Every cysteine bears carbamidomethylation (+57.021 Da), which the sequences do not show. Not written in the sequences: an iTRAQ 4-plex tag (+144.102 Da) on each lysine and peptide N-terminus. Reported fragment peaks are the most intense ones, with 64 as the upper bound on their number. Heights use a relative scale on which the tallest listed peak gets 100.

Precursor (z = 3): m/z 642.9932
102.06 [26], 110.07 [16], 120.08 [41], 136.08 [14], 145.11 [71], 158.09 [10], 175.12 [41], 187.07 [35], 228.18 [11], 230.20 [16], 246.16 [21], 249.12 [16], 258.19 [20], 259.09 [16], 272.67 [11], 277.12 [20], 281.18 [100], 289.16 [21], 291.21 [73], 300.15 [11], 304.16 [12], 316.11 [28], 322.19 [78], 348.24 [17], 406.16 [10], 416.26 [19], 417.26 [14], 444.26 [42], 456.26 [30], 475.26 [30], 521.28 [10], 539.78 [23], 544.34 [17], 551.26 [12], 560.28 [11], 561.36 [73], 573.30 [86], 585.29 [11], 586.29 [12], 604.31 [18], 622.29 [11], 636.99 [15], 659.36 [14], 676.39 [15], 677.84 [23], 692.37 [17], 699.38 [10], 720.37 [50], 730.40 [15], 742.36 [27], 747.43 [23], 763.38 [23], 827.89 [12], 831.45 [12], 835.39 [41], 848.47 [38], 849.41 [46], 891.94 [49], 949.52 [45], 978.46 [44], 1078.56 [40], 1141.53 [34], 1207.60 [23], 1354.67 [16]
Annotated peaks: y1 +K (291.21), y3 +NR (561.36), y3++ (281.18), y4 +D (676.39), y5 +A (747.43), y6 +T (848.47), y7 +T (949.52), y7++ (475.26), y8 +E (1078.56), y8++ (539.78), y9 +E (1207.60), y9++ (604.31), y10 +F (1354.67), y10++ (677.84), y11++ +E (742.36), y13++ +GE (835.39), b1 +L (258.19), b3 +GE (444.26), b4 +E (573.30), b5 +F (720.37), b6 +E (849.41), b7 +E (978.46), y3-NH3 (544.34), y3-NH3++ (272.67), y4-NH3 (659.36), y5-NH3 (730.40), y6-NH3 (831.45), a1 (230.20), a3 (416.26), a5 (692.37), p-H2O+++ (636.99), internal GE (187.07), internal EF-CO (249.12), internal EE (259.09), internal EF (277.12), internal GEE (316.11), internal EEF (406.16), immonium E (102.06), immonium F (120.08), tag ion (145.11)
Suggested sequence: LGEEFEETTADNRK
Conf.: 99%
Runners-up: none
Precursor error: +0.2 ppm
Intensity explained: 72%
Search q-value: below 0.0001
Measured neutral mass: 1925.958 Da
Stretches of unproven order: G2-E3, N12-R13

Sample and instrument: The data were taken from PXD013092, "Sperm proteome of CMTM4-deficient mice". Species of origin: Mus musculus. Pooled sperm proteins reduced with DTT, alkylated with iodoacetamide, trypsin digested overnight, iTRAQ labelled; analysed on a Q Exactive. Conditions of this sample: material: sperm; itraq mix: Cmtm4 knockout and wild type. The enzyme used for digestion was trypsin. Which instrument? Q Exactive.